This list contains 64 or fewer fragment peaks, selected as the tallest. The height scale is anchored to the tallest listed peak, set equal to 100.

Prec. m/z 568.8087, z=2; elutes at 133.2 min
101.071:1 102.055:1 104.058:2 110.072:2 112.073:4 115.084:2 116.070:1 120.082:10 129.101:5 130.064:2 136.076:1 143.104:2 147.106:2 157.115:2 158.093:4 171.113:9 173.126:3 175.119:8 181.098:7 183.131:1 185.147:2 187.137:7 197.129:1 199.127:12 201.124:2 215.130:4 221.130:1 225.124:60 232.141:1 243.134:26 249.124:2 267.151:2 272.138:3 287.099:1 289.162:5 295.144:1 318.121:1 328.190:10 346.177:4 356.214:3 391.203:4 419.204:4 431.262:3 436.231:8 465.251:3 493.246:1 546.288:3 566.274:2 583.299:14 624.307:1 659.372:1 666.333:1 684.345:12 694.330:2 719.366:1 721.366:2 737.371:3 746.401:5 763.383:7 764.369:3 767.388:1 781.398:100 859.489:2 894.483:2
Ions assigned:
y1 +R	175.12
y2 +G	232.14
y3 +G	289.16
y4 +F	436.23
y5 +F	583.30
y6 +T	684.35
y7 +P	781.40
y7++	391.20
y8 +I	894.48
b2 +(ac)-SL	243.13
b3 +I	356.21
y1-NH3	158.09
y3-NH3	272.14
y4-NH3	419.20
y5-NH3	566.27
y6-H2O	666.33
y7-H2O	763.38
y7-NH3	764.37
b2-H2O	225.12
a1	102.06
internal TF-CO	221.13
internal TF	249.12
internal FF-CO	267.15
internal FF	295.14
internal PTF	346.18
internal PTFF	493.25
immonium F	120.08
First choice: (ac)-SLIPTFFGGR (almost certain)
Elemental formula: C54H81N13O14
Monoisotopic mass: 1135.6026 Da
Precursor mass error: +0.2 ppm
Matched intensity: 72%
Backbone bonds with an ion: 8 of 9
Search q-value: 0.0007
Precursor neutral mass: 1135.603 Da

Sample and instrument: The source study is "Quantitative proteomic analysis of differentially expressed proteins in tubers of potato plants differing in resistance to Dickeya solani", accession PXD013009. Origin (species): Solanum tuberosum. Conditions of this sample: material: tuber tissue. Digestion of the proteins employed trypsin. Spectrometer: Q Exactive.